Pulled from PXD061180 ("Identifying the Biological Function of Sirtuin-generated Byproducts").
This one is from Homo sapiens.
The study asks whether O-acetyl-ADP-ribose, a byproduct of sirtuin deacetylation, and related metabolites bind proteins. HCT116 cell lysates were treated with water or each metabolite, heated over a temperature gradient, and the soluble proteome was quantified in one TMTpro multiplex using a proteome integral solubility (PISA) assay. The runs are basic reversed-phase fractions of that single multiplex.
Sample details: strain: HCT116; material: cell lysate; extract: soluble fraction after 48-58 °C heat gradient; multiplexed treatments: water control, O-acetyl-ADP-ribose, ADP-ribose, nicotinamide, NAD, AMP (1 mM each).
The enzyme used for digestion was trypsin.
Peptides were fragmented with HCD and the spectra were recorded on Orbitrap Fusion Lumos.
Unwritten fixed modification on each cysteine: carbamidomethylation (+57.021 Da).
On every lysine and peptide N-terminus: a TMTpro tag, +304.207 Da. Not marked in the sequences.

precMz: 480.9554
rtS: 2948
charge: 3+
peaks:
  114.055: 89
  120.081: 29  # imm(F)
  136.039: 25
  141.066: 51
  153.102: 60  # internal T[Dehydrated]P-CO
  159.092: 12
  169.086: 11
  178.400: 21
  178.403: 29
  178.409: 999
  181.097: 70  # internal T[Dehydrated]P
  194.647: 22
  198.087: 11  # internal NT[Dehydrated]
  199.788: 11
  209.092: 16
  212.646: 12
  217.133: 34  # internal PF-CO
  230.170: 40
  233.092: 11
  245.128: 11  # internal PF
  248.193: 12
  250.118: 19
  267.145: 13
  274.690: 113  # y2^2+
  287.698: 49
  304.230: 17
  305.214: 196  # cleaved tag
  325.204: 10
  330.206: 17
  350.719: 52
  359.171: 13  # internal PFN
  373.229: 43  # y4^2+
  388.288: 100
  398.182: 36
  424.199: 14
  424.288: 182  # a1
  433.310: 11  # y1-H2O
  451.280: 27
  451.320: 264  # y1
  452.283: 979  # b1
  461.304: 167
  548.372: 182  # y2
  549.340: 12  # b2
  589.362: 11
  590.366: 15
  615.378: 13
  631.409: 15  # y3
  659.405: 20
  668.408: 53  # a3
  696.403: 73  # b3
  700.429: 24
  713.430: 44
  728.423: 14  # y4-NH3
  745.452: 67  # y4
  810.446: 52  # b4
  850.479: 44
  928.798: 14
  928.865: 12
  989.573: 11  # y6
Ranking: {"FPFNT[Dehydrated]PK": 0.90}
PTMs: dehydration on T5; Molecular formula: C58[13C]14H107N11[15N]4O15; Organism: Homo sapiens; Neutral mass: 1439.844 Da; Residues the ladder does not order: none